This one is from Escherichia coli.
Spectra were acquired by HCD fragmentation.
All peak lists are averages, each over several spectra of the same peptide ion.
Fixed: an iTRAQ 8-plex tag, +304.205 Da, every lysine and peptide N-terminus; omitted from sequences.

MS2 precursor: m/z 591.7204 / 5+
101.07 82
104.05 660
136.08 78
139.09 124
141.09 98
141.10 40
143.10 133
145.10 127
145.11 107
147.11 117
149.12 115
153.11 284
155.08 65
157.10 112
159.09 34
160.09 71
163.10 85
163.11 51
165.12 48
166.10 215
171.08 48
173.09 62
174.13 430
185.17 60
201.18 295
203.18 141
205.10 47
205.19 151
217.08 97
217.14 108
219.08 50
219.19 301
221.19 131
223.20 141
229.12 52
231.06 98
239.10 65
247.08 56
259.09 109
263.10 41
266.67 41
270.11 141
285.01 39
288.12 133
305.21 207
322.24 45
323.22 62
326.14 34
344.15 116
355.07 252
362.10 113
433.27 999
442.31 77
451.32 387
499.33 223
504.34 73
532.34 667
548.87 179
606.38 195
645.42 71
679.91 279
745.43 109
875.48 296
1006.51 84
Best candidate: QVIDDMATDATMFDVNKK
Confidence: secure, 99%
Lower-ranked matches: nothing close
Elemental formula: C107[13C]21H212N31[15N]3O40S2; Calculated monoisotopic mass: 2953.5657 Da; Share of listed intensity explained: 56%; Bond coverage: 12 of 17; From protein: Uncharacterized lipoprotein YdcL (ydcL, P64451); Protein's organism: Escherichia coli
Annotated peaks: 451.32: y1 | 442.31: y2^2+ | 499.33: y3^2+ | 548.87: y4^2+ | 606.38: y5^2+ | 679.91: y6^2+ | 745.43: y7^2+ | 433.27: b1 | 532.34: b2 | 645.42: b3 | 875.48: b5 | 1006.51: b6 | 504.34: a2 | 155.08: internal-AT-18 | 173.09: internal-AT | 217.08: internal-TD | 219.08: internal-DM-28 | 229.12: internal-ID | 231.06: internal-DD | 247.08: internal-DM | 263.10: internal-FD | 270.11: internal-ATD-18 | 288.12: internal-ATD | 344.15: internal-IDD | 362.10: internal-DDM | 101.07: Imm-Q | 104.05: Imm-M | 305.21: tag ion